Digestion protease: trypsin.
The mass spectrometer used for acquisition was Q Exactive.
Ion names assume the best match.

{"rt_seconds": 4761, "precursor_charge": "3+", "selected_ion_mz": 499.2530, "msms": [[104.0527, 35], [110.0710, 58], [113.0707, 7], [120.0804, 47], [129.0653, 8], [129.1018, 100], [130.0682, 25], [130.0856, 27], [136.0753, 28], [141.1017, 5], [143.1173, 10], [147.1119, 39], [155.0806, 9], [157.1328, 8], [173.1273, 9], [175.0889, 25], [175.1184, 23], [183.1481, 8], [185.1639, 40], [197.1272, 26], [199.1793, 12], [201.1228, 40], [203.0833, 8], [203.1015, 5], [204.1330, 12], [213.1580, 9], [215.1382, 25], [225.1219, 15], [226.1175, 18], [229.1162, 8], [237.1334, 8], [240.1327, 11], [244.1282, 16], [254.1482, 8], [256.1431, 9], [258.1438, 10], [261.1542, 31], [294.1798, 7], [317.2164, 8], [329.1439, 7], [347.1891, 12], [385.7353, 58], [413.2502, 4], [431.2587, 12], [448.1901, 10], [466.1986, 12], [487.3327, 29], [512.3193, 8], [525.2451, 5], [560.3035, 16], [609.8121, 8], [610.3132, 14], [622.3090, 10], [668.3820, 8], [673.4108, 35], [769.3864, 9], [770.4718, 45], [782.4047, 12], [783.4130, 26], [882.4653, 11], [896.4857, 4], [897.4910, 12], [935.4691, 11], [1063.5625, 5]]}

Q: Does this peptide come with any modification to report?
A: No.

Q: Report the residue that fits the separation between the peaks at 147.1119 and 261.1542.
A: Observed difference: 114.0423. Matching residue: asparagine (N). Residue mass: 114.0429.

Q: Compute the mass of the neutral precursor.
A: Applying (m/z − 1.00728) × 3 yields 1494.737 Da.

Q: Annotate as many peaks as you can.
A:
147.1119 y1 +K
261.1542 y2 +N
431.2587 y4 +AV
560.3035 y5 +E
935.4691 y8 +DFL
1063.5625 y9 +K
203.0833 b2 +MA
129.1018 y1-18
130.0856 y1-17
244.1282 y2-17
413.2502 y4-18
175.0889 a2
104.0527 immonium M
120.0804 immonium F

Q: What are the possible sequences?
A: MATEKDFLEAVNK, probability 0.99

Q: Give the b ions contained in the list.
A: b2.

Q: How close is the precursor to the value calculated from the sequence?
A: From the calculated m/z, 499.2536, an error of -1.1 ppm follows.